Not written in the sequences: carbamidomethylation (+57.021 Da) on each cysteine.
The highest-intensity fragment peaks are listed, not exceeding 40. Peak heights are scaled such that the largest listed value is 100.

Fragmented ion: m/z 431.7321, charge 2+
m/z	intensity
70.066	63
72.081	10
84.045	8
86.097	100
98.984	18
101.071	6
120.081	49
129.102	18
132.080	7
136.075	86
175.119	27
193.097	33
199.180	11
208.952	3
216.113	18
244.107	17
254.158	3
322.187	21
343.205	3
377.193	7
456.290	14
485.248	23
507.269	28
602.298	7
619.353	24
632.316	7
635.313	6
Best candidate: GWYLAPR - 0.95
Mods: none
Elemental formula: C42H59N11O9
Calculated monoisotopic mass: 861.4497 Da
Mass error: -0.1 ppm
Matched intensity: 57%
Bonds covered: 4 of 6
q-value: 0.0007
Source protein: 5-formyltetrahydrofolate cyclo-ligase (fau, Q88CH8)
Location: 196-202
Precursor neutral mass: 861.450 Da
Order not fixed by the main ion series: G1-W2, A5-P6
Annotated peaks:
70.066  P immonium
86.097  L/I immonium
136.075  Y immonium
175.119  y1
216.113  a2
244.107  b2
254.158  y2-H2O
343.205  y3
456.290  y4
619.353  y5

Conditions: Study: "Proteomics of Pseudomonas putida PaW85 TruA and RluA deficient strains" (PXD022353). The biological material was derived from Pseudomonas putida KT2440. Experimental condition: strain: PaW85 (KT2440 isogenic); material: whole cells; genotype: rluA deletion; medium: M9 glucose + casamino acids; time: mid-log phase. Proteins were subjected to digestion with trypsin. Instrument for these spectra: LTQ Orbitrap XL.